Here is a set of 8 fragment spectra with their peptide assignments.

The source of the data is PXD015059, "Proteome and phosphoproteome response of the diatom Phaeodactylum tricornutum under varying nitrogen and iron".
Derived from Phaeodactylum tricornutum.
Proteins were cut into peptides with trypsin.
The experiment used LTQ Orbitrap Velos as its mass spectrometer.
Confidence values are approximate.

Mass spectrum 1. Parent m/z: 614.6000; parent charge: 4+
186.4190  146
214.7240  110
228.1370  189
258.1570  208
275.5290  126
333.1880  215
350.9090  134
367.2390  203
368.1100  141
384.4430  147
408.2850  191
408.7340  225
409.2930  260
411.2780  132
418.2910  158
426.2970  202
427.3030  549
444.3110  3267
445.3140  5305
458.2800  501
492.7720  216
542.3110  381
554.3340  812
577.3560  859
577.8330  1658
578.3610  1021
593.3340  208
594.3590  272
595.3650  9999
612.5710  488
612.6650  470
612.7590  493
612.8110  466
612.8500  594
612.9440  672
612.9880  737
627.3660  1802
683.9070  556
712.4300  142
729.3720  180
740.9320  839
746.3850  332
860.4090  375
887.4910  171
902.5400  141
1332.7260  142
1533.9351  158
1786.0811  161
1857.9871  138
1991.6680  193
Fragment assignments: 258.1570 [y2-H2O], 333.1880 [y3], 408.7340 [b4 2+], 492.7720 [b6 2+], 542.3110 [b7 2+], 577.8330 [b8 2+], 627.3660 [b9 2+], 683.9070 [b10 2+], 740.9320 [b11 2+], 746.3850 [y7], 860.4090 [y8], 887.4910 [b5]
Hits:
* [+304.2054]-VFQHAPVAVLNLNDNALGTR picked at isotope +2: near certain, 98%
Molecular formula: C102[13C]7H177N32[15N]O31
Theoretical neutral mass: 2452.3493 Da
Bond coverage: 11 of 19

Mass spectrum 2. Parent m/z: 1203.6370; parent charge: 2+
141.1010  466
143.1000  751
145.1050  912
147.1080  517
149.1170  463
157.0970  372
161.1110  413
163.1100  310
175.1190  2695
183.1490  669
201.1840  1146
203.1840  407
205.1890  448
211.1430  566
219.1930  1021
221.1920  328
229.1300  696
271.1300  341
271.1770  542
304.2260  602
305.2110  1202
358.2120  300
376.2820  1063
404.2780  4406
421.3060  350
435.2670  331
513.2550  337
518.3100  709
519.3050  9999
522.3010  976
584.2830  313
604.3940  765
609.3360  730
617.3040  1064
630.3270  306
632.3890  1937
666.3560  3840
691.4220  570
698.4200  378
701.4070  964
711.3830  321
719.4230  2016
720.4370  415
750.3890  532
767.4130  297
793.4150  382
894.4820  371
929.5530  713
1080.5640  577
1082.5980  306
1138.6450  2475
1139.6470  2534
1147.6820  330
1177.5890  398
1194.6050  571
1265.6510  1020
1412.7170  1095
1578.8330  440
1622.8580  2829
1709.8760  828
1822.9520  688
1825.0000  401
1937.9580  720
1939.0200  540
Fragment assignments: 175.1190 [y1], 183.1490 [int(PI-CO)], 211.1430 [int(PI)], 271.1770 [y2-NH3], 305.2110 [cleaved tag], 358.2120 [int(PIF)], 376.2820 [a1], 404.2780 [b1], 435.2670 [y3], 519.3050 [b2], 522.3010 [y4], 604.3940 [a3], 609.3360 [y5], 632.3890 [b3], 691.4220 [a4], 701.4070 [b4-H2O], 719.4230 [b4], 793.4150 [y7-CH4SO], 929.5530 [b6], 1080.5640 [y10-CH4SO], 1147.6820 [b8], 1194.6050 [precursor-NH3 2+], 1265.6510 [y12-CH4SO], 1412.7170 [y13-CH4SO], 1709.8760 [y16-CH4SO], 1822.9520 [y17-CH4SO]
Hits:
* [+304.2054]-VDLSPIFANSVTTM[+15.9949]SSFLR picked at isotope +1: very likely, 95%
Molecular formula: C100[13C]7H173N26[15N]O33S
Theoretical neutral mass: 2404.2615 Da
Bond coverage: 10 of 18

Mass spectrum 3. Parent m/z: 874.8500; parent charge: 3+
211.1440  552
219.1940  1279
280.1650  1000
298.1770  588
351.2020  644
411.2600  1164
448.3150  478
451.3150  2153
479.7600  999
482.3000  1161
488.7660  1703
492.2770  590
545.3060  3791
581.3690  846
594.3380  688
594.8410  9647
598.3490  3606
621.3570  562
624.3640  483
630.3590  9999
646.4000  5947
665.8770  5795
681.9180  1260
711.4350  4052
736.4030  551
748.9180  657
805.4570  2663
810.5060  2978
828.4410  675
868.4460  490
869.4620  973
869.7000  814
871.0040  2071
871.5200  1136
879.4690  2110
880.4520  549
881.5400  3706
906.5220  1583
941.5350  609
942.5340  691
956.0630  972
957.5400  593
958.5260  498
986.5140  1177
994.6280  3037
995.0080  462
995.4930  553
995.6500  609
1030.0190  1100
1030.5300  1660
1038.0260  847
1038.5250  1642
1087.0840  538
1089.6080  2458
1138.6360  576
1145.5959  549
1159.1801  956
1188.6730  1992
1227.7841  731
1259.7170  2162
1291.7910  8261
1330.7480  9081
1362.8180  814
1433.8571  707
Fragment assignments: 211.1440 [int(PL)], 280.1650 [int(PSI-H2O)], 298.1770 [int(PSI)], 411.2600 [int(TPLV)], 451.3150 [y1], 598.3490 [y2], 646.4000 [y9 2+], 681.9180 [y10 2+], 711.4350 [y3], 810.5060 [y4], 879.4690 [b6], 881.5400 [y5], 994.6280 [y6], 1089.6080 [b8], 1188.6730 [b9], 1259.7170 [b10], 1291.7910 [y9], 1330.7480 [b11], 1362.8180 [y10], 1433.8571 [y11]
Hits:
* [+304.2054]-ASVTDTPLVAAPSILAVLM[+15.9949]K[+304.2054] picked at isotope +1: near certain, 99%
Molecular formula: C104[13C]14H205N27[15N]2O34S
Theoretical neutral mass: 2620.5335 Da
Bond coverage: 11 of 19

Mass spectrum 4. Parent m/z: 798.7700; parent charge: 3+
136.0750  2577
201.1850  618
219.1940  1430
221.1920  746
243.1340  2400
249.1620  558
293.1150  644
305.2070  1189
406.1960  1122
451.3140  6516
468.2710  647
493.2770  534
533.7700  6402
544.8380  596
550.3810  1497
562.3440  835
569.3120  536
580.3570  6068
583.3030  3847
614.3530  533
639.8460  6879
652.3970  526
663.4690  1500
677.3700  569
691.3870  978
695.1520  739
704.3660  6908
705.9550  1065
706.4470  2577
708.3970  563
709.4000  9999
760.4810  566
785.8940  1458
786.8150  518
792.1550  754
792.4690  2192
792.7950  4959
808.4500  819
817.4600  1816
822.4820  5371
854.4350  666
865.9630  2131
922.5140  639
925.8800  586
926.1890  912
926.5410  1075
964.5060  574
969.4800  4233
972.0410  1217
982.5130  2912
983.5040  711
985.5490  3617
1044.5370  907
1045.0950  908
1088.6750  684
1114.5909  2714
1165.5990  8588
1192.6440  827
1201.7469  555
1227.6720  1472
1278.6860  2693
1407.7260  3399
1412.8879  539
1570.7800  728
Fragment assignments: 136.0750 [Imm-Y], 243.1340 [int(IE)], 406.1960 [int(IEY)], 451.3140 [y1], 468.2710 [b1], 493.2770 [y5 2+], 562.3440 [y2-H2O], 580.3570 [y2], 652.3970 [b3], 691.3870 [y3-H2O], 709.4000 [y3], 822.4820 [y4], 969.4800 [b6], 985.5490 [y5], 1114.5909 [y6], 1165.5990 [b8], 1227.6720 [y7], 1278.6860 [b9], 1407.7260 [b10], 1570.7800 [b11]
Hits:
* [+304.2054]-YLASDDPVIEYLEEK[+304.2054] picked at isotope +2: near certain, 99%
Molecular formula: C95[13C]14H170N22[15N]2O35
Theoretical neutral mass: 2391.2671 Da
Bond coverage: 10 of 14

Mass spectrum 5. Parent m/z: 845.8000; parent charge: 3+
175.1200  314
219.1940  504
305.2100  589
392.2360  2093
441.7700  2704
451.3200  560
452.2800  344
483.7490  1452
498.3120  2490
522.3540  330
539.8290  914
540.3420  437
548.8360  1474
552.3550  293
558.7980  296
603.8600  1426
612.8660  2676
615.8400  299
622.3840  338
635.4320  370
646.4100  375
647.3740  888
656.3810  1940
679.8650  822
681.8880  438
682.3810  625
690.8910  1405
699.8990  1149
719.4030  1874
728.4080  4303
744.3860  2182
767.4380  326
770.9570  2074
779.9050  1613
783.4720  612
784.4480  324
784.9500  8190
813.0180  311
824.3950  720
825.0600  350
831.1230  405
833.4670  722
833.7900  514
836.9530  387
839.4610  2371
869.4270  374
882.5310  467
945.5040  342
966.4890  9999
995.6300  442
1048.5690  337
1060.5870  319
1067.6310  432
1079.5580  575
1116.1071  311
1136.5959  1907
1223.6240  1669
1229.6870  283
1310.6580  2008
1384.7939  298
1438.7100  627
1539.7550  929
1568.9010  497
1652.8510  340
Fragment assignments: 175.1200 [y1], 305.2100 [cleaved tag], 392.2360 [b4 2+], 441.7700 [b5 2+], 483.7490 [y8 2+], 498.3120 [b6 2+], 539.8290 [b7-H2O 2+], 548.8360 [b7 2+], 603.8600 [b8-H2O 2+], 612.8660 [b8 2+], 646.4100 [b3], 647.3740 [b9-H2O 2+], 656.3810 [b9 2+], 690.8910 [b10-H2O 2+], 699.8990 [b10 2+], 719.4030 [b11-H2O 2+], 728.4080 [b11 2+], 783.4720 [b4], 784.9500 [b12 2+], 833.4670 [b13 2+], 839.4610 [precursor-H2O 3+], 869.4270 [y7], 882.5310 [b5], 966.4890 [y8], 995.6300 [b6], 1048.5690 [b17 2+], 1079.5580 [y9], 1136.5959 [y10], 1223.6240 [y11], 1310.6580 [y12], 1438.7100 [y13], 1539.7550 [y14], 1568.9010 [b12], 1652.8510 [y15]
Hits:
* [+304.2054]-ELVHVLTQSSGLPSTLETYR picked at isotope +1: near certain, 98%
Molecular formula: C105[13C]7H184N29[15N]O36
Theoretical neutral mass: 2533.3695 Da
Bond coverage: 13 of 19

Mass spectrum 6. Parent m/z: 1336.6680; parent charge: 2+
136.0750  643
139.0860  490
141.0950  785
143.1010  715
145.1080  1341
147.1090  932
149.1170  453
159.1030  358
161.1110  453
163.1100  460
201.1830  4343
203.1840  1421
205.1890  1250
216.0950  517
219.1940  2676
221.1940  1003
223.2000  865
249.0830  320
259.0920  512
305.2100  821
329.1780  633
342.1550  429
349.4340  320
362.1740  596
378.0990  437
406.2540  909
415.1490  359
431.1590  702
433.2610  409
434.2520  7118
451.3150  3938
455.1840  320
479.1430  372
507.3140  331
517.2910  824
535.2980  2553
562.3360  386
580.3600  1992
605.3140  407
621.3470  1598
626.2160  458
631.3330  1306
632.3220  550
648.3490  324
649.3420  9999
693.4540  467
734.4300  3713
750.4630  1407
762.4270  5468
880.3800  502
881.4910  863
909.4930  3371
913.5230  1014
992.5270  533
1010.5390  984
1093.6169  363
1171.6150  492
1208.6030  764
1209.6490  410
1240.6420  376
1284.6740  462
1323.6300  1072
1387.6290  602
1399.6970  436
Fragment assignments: 136.0750 [Imm-Y], 216.0950 [int(TN)], 259.0920 [int(EE)], 305.2100 [cleaved tag], 329.1780 [int(TNI)], 406.2540 [a1], 434.2520 [b1], 451.3150 [y1], 479.1430 [int(TM[+15.9949]DD)], 517.2910 [b2-H2O], 535.2980 [b2], 580.3600 [y2], 621.3470 [a3], 631.3330 [b3-H2O], 632.3220 [b3-NH3], 649.3420 [b3], 734.4300 [a4], 750.4630 [y4], 762.4270 [b4], 909.4930 [b5], 913.5230 [y5], 992.5270 [b6-H2O], 1010.5390 [b6], 1171.6150 [y7], 1208.6030 [b8-CH4SO], 1323.6300 [b9-CH4SO], 1387.6290 [b9]
Hits:
* [+304.2054]-ETNIFTM[+15.9949]DDIEEYGIEK[+304.2054] picked at isotope +1: near certain, 99%
Molecular formula: C103[13C]14H183N25[15N]2O41S
Theoretical neutral mass: 2670.3196 Da
Bond coverage: 12 of 16

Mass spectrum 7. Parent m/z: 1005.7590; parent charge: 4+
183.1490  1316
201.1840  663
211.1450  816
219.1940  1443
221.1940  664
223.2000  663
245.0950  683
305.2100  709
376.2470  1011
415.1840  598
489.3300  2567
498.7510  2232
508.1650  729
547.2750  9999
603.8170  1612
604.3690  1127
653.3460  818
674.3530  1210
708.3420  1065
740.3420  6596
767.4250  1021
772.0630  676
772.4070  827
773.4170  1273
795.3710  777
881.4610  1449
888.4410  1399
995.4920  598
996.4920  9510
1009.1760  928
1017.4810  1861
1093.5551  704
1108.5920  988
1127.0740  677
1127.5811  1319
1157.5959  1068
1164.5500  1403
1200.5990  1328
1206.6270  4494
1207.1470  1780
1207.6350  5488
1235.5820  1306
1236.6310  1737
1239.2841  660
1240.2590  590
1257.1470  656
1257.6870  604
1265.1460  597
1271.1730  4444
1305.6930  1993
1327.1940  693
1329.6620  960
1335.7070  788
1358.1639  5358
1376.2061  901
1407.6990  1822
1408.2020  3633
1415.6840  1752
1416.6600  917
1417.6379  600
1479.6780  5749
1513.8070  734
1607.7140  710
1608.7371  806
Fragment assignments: 183.1490 [int(PI-CO)], 211.1450 [int(PI)], 245.0950 [int(PM[+15.9949])], 305.2100 [cleaved tag], 376.2470 [b1], 415.1840 [int(VGEE)], 489.3300 [b2], 508.1650 [int(DYND)], 604.3690 [b3], 674.3530 [y5], 708.3420 [y12-CH4SO 2+], 740.3420 [y12 2+], 767.4250 [b4], 773.4170 [y6], 795.3710 [y13-H2O 2+], 881.4610 [b5], 888.4410 [y7], 996.4920 [b6], 1017.4810 [y8], 1093.5551 [b7], 1127.0740 [y16 2+], 1127.5811 [y16 2+ 13C], 1157.5959 [b15 2+], 1164.5500 [y9], 1200.5990 [y17 2+], 1206.6270 [b8], 1207.1470 [b16 2+], 1207.6350 [b8 13C], 1235.5820 [y10], 1265.1460 [y18 2+], 1271.1730 [b17 2+], 1305.6930 [b9], 1329.6620 [y19 2+], 1358.1639 [y20 2+], 1407.6990 [y21 2+], 1408.2020 [y21 2+ 13C], 1415.6840 [y12-CH4SO], 1479.6780 [y12], 1607.7140 [y13]
Hits:
* [+304.2054]-AIDYNDPIVGEEFNK[+304.2054]VQPM[+15.9949]AFEDVEQELR: very likely, 85%
* [+304.2054]-AIDYNDPIVGEEFNK[+304.2054]VQP[+15.9949]MAFEDVEQELR: long shot, 10%
Molecular formula: C164[13C]14H275N43[15N]2O58S
Theoretical neutral mass: 4019.0084 Da
Precursor error: -0.4 ppm
Bond coverage: 22 of 28

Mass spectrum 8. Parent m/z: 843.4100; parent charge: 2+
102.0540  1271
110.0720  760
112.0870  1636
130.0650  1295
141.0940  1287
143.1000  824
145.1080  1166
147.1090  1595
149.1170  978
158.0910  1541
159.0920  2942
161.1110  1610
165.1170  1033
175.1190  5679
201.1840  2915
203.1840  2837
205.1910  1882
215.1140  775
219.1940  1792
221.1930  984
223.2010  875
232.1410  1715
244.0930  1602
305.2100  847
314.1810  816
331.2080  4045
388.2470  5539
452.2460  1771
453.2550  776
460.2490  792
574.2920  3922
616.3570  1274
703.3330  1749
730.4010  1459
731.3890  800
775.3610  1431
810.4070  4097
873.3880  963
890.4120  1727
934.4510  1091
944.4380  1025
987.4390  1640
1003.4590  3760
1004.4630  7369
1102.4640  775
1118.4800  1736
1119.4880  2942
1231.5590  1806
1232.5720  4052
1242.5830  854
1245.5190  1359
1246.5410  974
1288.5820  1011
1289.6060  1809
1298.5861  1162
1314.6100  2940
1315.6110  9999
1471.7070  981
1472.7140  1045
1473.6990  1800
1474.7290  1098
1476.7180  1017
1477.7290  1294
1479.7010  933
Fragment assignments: 102.0540 [Imm-E], 112.0870 [Imm-R-NH3], 158.0910 [y1-NH3], 159.0920 [Imm-W], 175.1190 [y1], 215.1140 [y2-NH3], 232.1410 [y2], 305.2100 [cleaved tag], 314.1810 [y3-NH3], 331.2080 [y3], 452.2460 [b1], 460.2490 [y4], 574.2920 [y5], 616.3570 [b3-CH4SO], 703.3330 [y6], 730.4010 [b4-CH4SO], 1003.4590 [y8], 1004.4630 [y8 13C], 1118.4800 [y9], 1119.4880 [y9 13C], 1231.5590 [y10], 1232.5720 [y10 13C]
Hits:
* [+304.2054]-M[+15.9949]LDNWENEVGR picked at isotope +3: near certain, 99%
Molecular formula: C64[13C]7H111N20[15N]O24S
Theoretical neutral mass: 1681.8037 Da
Bond coverage: 9 of 10